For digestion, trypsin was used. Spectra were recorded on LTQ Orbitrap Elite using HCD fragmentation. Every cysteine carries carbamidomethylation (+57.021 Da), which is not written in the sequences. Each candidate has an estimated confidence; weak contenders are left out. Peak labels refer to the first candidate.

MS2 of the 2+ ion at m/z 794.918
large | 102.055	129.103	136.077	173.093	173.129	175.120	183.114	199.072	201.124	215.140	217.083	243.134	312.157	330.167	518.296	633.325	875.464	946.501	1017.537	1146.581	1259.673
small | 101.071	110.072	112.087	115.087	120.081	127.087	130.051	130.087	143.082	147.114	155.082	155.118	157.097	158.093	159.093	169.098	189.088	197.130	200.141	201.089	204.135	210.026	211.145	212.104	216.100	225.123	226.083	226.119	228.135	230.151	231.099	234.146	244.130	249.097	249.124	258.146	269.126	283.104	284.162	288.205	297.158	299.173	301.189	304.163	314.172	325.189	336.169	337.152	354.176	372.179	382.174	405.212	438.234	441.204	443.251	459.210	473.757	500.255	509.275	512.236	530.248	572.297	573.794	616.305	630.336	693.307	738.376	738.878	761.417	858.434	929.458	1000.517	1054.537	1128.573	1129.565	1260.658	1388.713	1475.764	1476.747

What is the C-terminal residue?
Arginine (R)

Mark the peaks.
{"102.055": "imm. E", "112.087": "imm. R-NH3", "115.087": "internal AA-CO", "143.082": "internal AA", "158.093": "y1-NH3", "173.093": "internal EA-CO", "173.129": "a2", "175.120": "y1", "183.114": "b2-H2O", "189.088": "internal SE-CO", "197.130": "internal LT-H2O", "199.072": "internal SE-H2O", "201.089": "internal EA", "201.124": "b2", "215.140": "internal LT", "217.083": "internal SE", "225.123": "internal EL-H2O", "231.099": "internal TE", "243.134": "internal EL", "244.130": "internal KD", "304.163": "y2", "312.157": "b3-H2O", "314.172": "internal LEA", "330.167": "b3", "372.179": "internal ELE", "405.212": "y3", "438.234": "y7²⁺", "443.251": "b4", "459.210": "internal SELE", "473.757": "y8²⁺", "509.275": "y9²⁺", "518.296": "y4", "572.297": "b5", "573.794": "y10²⁺", "630.336": "y11²⁺", "633.325": "y5", "738.376": "y13²⁺", "738.878": "y13²⁺ iso1", "761.417": "y6", "858.434": "y7-NH3", "875.464": "y7", "946.501": "y8", "1000.517": "y9-NH3", "1017.537": "y9", "1128.573": "y10-H2O", "1129.565": "y10-NH3", "1146.581": "y10", "1259.673": "y11", "1388.713": "y12"}

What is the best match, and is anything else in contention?
LSELEAANKDLTER (99%)

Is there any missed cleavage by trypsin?
1, after K9.